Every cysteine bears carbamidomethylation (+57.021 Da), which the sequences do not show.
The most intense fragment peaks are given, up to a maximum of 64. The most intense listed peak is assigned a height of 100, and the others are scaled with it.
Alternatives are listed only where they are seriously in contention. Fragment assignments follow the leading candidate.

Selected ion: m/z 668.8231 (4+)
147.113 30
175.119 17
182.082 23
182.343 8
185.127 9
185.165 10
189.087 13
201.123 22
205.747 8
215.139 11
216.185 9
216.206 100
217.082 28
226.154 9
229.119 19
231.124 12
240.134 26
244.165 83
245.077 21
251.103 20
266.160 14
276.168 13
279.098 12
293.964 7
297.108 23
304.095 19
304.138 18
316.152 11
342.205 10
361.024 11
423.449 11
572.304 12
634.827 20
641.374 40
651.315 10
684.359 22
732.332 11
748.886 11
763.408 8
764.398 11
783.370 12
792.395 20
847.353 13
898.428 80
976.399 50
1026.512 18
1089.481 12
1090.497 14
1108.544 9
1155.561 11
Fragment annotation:
m/z 147.113: y1
m/z 189.087: internal SE-CO
m/z 201.123: internal LS
m/z 217.082: internal SE
m/z 226.154: y2-H2O
m/z 229.119: internal EV
m/z 244.165: y2
m/z 245.077: internal ED
m/z 251.103: internal SY
m/z 266.160: b2
m/z 316.152: internal SEV
m/z 572.304: y5
m/z 634.827: y11++
m/z 684.359: y12++
m/z 732.332: b6
m/z 748.886: y13++
m/z 783.370: y7-H2O
m/z 792.395: y14++
m/z 847.353: b7
m/z 898.428: y8
m/z 976.399: b8
m/z 1026.512: y9
m/z 1089.481: b9
m/z 1155.561: y10
Interpretation: KHSSYEDELSEVLEKPNDQAEPK (99%)
Mods: none | Molecular formula: C114H178N30O44 | Calculated mass: 2671.2613 Da | Mass error: +0.7 ppm | Intensity explained: 55% | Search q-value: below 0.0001 | Neutral mass: 2671.263 Da | Residues whose order the peaks leave open: K1-H2, S3-E6, P16-D18, Q19-E21

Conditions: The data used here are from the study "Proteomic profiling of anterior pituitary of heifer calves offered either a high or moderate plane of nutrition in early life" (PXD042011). The sample analysed here came from Bos taurus. Frozen pituitary tissue was bead-homogenised and the protein extracted, then digested with the PreOmics iST kit. Label-free LC-MS/MS used an M-Class UPLC coupled to a Q Exactive HF-X in random order. Proteins were quantified with MaxQuant. Conditions of this sample: material: anterior pituitary; time: 21 weeks of age. Protein cleavage by trypsin. Tandem mass spectra were obtained by HCD.